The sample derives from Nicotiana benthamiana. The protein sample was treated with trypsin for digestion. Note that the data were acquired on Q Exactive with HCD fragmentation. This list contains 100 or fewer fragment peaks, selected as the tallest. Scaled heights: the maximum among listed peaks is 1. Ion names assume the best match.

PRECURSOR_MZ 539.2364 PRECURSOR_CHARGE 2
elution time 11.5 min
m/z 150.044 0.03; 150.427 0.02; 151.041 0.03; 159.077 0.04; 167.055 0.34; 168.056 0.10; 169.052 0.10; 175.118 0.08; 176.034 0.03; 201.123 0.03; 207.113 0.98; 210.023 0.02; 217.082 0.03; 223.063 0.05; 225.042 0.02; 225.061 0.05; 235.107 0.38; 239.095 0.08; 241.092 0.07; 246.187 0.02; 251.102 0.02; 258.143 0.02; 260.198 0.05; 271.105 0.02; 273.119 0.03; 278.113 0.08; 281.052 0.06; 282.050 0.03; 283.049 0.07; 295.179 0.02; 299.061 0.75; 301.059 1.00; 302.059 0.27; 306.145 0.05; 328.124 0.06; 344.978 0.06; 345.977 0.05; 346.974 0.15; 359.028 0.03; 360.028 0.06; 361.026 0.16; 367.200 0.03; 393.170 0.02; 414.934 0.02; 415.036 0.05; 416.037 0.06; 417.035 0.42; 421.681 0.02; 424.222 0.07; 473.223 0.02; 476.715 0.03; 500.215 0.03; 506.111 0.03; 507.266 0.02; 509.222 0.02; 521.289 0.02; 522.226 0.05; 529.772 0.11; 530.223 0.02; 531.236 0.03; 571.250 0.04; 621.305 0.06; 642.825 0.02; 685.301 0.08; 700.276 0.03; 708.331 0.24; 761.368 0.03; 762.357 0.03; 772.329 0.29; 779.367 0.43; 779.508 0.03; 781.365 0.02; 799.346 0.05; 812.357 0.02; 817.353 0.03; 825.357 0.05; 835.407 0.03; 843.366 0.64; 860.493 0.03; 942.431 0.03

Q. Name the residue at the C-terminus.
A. Lysine (K).

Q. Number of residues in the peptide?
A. It contains 10 residues.

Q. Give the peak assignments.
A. y3+ (367.200), y4+ (424.222), y5+ (571.250), y6+ (685.301), y7+ (772.329), y8+ (843.366), b2+ (235.107), b3+ (306.145), b4+ (393.170), y7-CH4SO+ (708.331), y8-CH4SO+ (779.367), y8-H2O+ (825.357), y9-CH4SO+ (942.431), a2+ (207.113), prec-H2O++ (530.223), internal ASN (273.119), internal GGY (278.113)

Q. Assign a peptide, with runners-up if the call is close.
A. AYASNM[Oxidation]GGYK
Assignment confidence: 99%

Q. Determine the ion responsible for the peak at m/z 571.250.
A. m/z 571.250 represents y5+, namely the last 5 residues (MGGYK), charge 1+.

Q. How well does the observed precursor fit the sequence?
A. Calculated m/z 539.2371 implies an error of -1.3 ppm.

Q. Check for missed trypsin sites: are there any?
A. It has none.

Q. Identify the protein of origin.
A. Glucose-1-phosphate adenylyltransferase (LOC104219530, A0A1U7W2P2, Nicotiana sylvestris), residues 157 to 166; it is shared, with other genes numbering 2.